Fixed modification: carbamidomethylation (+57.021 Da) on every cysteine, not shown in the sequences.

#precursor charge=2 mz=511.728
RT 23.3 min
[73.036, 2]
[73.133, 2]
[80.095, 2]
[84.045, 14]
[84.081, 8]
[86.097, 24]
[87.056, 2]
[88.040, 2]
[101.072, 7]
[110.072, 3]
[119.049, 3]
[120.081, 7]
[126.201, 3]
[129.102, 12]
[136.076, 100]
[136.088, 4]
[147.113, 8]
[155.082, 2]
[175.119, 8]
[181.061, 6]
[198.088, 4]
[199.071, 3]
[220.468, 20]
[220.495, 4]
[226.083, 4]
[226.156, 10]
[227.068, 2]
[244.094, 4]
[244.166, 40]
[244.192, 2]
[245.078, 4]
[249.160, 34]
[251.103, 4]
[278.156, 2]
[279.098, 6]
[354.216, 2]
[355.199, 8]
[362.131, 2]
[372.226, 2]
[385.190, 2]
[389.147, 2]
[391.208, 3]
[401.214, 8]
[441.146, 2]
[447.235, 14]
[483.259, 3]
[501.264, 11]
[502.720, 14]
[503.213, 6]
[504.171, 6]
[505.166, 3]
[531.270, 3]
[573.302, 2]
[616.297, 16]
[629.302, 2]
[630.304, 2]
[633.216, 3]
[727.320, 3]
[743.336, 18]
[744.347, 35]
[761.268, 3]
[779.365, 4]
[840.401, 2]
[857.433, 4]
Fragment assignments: immonium E-18 = 84.05, immonium K-17 = 84.08, immonium D = 88.04, a1 = 101.07, y1-18 = 129.10, immonium Y = 136.08, y1 = 147.11, b2-18 = 226.08, y2-18 = 226.16, b2-17 = 227.07, b2 = 244.09, y2 = 244.17, int DE = 245.08, int DY-28 = 251.10, int DY = 279.10, y3-18 = 354.22, y3-17 = 355.20, y3 = 372.23, b3-18 = 389.15, y4-18 = 483.26, y4 = 501.26, precursor-18^2 = 502.72, precursor-17^2 = 503.21, b4-18 = 504.17, y5 = 616.30, b5-18 = 633.22, y6 = 779.37
Matches:
* QDYDEQPK (prob. 0.90)
Modified residues: none
Molecular formula: C43H63N11O18
Monoisotopic mass: 1021.4353 Da
Bonds covered: 6 of 7
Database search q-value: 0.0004
Protein match: Large ribosomal subunit protein uL30m (mRpL30, Q8SYI9)
Residues: 154-161
Observed mass: 1021.441 Da
Order taken from the database: Q1-D2

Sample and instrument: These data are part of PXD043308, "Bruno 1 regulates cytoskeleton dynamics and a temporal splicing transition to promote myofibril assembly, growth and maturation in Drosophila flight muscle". The sample is from Drosophila melanogaster. Experimental condition: material: flight muscle. The digest was prepared with trypsin. Note that the data were acquired on Q Exactive HF with HCD fragmentation.